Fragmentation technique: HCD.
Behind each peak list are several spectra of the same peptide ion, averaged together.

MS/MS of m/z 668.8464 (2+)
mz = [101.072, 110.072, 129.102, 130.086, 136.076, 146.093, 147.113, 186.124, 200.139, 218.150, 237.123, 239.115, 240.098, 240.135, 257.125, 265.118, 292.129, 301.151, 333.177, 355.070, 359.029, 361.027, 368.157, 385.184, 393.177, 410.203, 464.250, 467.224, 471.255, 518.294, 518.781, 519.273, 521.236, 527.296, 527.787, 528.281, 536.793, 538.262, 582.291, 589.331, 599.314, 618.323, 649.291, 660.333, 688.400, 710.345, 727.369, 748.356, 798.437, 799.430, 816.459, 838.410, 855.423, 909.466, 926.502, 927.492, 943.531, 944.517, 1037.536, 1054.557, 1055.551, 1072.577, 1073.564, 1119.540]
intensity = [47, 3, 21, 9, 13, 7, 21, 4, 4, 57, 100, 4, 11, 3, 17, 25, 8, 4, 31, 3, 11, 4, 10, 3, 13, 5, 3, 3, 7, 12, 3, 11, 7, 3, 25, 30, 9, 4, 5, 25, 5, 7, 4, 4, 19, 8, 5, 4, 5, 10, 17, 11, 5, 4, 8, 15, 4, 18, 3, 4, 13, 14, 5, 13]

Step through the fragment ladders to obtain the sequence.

A precursor at m/z 668.8464 with charge 2+ means a neutral mass of 1335.678 Da.

The y series is read from the C-terminus and starts from water plus a proton (19.018):
y1 147.113: +128.095 = K
y2 218.150: +71.037 = A
y? 518.294: +300.144 = a stretch of undetermined residues
y? 589.331: +71.037 = A
y? 688.400: +99.069 = V
y? 816.459: +128.059 = Q
y? 944.517: +128.058 = Q
y? 1072.577: +128.060 = Q
From: last y ion; to: whole peptide (MH+); difference: 264.11 = a gap that could be T + Y

b series read N-terminus first; origin at a proton (1.007):
b2 265.118: +264.111 = a gap that could be T + Y
b3 393.177: +128.059 = Q
b4 521.236: +128.059 = Q
b5 649.291: +128.055 = Q
b? 1119.540: +470.249 = a stretch of undetermined residues
Delta (MH+ - H2O - last b): 199.13 = a gap that could be A + K

What the steps support is {264.111}QQQVA{300.144}AK; they leave the rest open.

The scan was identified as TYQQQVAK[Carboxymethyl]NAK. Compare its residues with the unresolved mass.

TY weighs 264.111, for the gap of 264.111.
K[Carboxymethyl]N weighs 300.143, for the gap of 300.144.
Calculated mass 1335.678 Da; observed 1335.678 Da.

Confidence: 0.99
Assignments: 147.113 y1; 218.150 y2; 518.294 y4; 589.331 y5; 688.400 y6; 816.459 y7; 944.517 y8; 1072.577 y9; 536.793 y9++; 618.323 y10++; 265.118 b2; 393.177 b3; 521.236 b4; 649.291 b5; 1119.540 b9; 129.102 y1-H2O; 130.086 y1-NH3; 200.139 y2-H2O; 799.430 y7-NH3; 927.492 y8-NH3; 464.250 y8-NH3++; 1055.551 y9-NH3; 528.281 y9-NH3++; 237.123 a2; 660.333 precursor-NH3++; 257.125 internal QQ; 292.129 internal YQ; 301.151 internal K[Carboxymethyl]N; 385.184 internal QQQ; 471.255 internal VAK[Carboxymethyl]N; 101.072 imm(Q); 136.076 imm(Y); 1073.564 y9 isotope